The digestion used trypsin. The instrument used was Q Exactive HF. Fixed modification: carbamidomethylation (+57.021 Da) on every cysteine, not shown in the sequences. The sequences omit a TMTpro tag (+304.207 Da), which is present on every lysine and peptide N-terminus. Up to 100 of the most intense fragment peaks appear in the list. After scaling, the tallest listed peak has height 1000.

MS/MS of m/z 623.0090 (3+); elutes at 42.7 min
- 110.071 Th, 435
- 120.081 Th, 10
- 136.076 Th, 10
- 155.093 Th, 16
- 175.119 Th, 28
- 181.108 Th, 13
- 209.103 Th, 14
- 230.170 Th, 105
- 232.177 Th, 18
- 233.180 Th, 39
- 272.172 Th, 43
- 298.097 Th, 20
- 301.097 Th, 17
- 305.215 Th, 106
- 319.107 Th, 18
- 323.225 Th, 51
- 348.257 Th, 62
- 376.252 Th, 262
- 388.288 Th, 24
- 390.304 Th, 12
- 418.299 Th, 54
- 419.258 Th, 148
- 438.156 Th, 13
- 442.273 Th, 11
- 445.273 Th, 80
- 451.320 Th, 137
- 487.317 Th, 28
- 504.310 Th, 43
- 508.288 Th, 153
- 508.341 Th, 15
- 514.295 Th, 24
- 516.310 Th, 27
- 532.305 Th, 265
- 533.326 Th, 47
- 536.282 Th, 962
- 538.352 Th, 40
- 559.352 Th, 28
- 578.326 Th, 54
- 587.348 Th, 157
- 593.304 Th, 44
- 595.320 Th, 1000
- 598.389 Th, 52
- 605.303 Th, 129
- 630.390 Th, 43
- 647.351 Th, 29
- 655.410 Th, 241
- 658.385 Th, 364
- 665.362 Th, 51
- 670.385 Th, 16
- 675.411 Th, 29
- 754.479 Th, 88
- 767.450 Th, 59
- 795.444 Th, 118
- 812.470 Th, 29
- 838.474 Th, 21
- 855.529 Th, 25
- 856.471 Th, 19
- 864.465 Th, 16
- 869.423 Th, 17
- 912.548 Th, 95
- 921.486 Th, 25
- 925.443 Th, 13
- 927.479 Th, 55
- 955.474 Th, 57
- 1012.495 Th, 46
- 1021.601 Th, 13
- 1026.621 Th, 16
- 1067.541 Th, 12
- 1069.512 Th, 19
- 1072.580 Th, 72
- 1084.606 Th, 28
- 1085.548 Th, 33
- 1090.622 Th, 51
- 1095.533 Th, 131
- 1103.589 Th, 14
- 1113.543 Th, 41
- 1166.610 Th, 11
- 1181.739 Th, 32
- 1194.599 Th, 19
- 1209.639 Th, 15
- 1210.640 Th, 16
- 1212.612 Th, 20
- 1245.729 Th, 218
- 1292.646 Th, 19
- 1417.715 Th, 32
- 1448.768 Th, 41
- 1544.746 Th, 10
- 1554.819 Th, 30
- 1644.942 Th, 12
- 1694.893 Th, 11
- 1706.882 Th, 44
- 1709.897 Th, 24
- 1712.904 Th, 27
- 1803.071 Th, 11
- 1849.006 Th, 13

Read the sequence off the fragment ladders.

The neutral mass is 1866.005 Da for the 3+ precursor at m/z 623.0090.

The y ions, taken from the C-terminus, build up from water plus a proton (19.018):
y1 451.320: +432.302 = K(+304.21)
y2 598.389: +147.069 = F
y3 655.410: +57.021 = G
y4 754.479: +99.069 = V
y5 855.529: +101.050 = T
y6 912.548: +57.019 = G
y7 1072.580: +160.032 = C(+57.02)
y8 1209.639: +137.059 = H
y ion 1448.768: +239.129 = a gap (residues unknown)
The whole peptide (MH+) lies 418.24 above the last y ion, matching N with the terminal +304.21

b series, N-terminal end first, starting from the mass of a proton (1.007):
b1 419.258: +418.251 = N with the terminal +304.21
b2 516.310: +97.052 = P
b3 587.348: +71.038 = A
b4 658.385: +71.037 = A
b5 795.444: +137.059 = H
b6 955.474: +160.030 = C(+57.02)
b7 1012.495: +57.021 = G
b8 1113.543: +101.048 = T
b9 1212.612: +99.069 = V
Delta mass, final b ion to full peptide (MH+ minus water): 636.39 = a gap (residues unknown)

This spectrum was matched to NPAAHCGTVGFK, which has a computed mass of 1866.007 Da.

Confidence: 99%
Fragment assignments:
451.320 y1
598.389 y2
655.410 y3
754.479 y4
855.529 y5
912.548 y6
1072.580 y7
1209.639 y8
1448.768 y11
419.258 b1
516.310 b2
587.348 b3
658.385 b4
795.444 b5
955.474 b6
1012.495 b7
1113.543 b8
1212.612 b9
1095.533 b8-H2O
1194.599 b9-H2O
559.352 a3
630.390 a4
767.450 a5
927.479 a6
1085.548 a8
301.097 int. CGT-H2O
319.107 int. CGT
110.071 immonium H
120.081 immonium F
305.215 intact tag
1210.640 y8 iso1